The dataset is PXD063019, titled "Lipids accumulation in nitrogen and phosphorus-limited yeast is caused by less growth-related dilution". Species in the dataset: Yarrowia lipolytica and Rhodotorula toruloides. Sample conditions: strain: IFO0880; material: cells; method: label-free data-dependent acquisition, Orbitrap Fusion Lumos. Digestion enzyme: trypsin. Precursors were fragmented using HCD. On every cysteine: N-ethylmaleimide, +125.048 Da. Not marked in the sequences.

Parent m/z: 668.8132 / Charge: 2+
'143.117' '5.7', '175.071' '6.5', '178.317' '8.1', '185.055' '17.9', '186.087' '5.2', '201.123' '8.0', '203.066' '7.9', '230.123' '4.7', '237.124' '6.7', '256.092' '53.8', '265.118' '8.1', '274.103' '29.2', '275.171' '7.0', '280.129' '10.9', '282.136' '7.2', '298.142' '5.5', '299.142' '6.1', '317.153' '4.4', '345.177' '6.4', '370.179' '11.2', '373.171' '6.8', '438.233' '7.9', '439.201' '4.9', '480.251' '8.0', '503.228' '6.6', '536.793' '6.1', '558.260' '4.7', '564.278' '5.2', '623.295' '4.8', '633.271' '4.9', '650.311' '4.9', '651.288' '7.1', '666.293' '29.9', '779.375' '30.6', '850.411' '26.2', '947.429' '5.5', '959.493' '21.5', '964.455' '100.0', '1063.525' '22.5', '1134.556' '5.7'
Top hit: DSAVNAICYGAK
Probability correct: 0.99
Formula: C57H89N15O20S; Calculated monoisotopic mass: 1335.6129 Da; Precursor mass error: -0.8 ppm; Matched intensity: 71%; Cleavages seen: 8 of 11; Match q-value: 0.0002; Measured neutral mass: 1335.612 Da; Stretches of unproven order: D1-S2, G10-K12
Annotation:
964.455 y8
256.092 b3-H2O
779.375 y6
666.293 y5
274.103 b3
850.411 y7
1063.525 y9
185.055 b2-H2O
201.123 y2-NH3
203.066 b2
438.233 y4
275.171 y3
373.171 b4
175.071 a2
345.177 a4
1134.556 y10
947.429 y8-NH3
186.087 NA internal